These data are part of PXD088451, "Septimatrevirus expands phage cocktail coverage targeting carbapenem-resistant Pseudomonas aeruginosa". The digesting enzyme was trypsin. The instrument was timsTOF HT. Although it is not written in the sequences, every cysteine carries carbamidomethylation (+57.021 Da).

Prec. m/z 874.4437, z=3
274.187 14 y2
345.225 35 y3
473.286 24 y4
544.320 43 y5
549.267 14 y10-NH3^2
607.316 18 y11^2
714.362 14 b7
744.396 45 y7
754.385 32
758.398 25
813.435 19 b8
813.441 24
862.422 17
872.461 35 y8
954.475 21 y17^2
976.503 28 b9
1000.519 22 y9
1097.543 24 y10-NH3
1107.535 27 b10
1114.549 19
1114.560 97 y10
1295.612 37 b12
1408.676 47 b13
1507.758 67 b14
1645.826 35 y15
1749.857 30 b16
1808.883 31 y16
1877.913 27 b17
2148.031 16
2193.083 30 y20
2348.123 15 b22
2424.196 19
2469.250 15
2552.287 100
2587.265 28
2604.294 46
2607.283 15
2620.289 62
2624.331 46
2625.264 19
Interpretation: VVTEN(+0.98)GIVYMMGLVNQQEAAQAVR
How sure: good
Alternative assignments: -
Modifications: deamidation on N5 | Mass error: +4.0 ppm | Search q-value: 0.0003 | Measured neutral mass: 2620.309 Da | Stretches of unproven order: V1-E4, N5-I7, M11-G12, E18-A19, V23-R24